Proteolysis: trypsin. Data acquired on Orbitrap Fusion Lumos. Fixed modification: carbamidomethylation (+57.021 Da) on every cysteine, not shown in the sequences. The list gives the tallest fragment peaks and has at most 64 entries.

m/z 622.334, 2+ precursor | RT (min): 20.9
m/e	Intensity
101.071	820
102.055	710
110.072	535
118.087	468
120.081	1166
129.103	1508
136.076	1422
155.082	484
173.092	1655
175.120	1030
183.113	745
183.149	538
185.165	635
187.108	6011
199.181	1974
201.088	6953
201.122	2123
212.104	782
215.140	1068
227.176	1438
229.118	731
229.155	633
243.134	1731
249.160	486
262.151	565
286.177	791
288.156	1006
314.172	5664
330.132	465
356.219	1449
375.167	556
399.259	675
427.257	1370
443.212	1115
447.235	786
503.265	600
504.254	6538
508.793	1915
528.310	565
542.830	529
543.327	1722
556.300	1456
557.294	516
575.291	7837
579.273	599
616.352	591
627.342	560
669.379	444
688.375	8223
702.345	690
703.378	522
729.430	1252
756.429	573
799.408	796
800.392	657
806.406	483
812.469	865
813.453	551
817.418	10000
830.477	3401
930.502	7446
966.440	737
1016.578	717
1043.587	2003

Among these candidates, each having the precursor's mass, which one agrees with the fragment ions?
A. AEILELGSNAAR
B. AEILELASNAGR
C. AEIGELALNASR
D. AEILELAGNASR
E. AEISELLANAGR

Answer: D

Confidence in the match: 0.99
Assigned peaks:
mz,ion
102.055,E immonium
173.092,a2
175.120,y1
199.181,internal IL-CO
201.088,b2
215.140,internal EI-CO
227.176,internal IL
243.134,internal EI
262.151,y2
286.177,a3
314.172,b3
356.219,internal EIL
399.259,a4
427.257,b4
447.235,y4
504.254,y5
556.300,b5
575.291,y6
669.379,b6
688.375,y7
799.408,y8-H2O
800.392,y8-NH3
817.418,y8
930.502,y9
1043.587,y10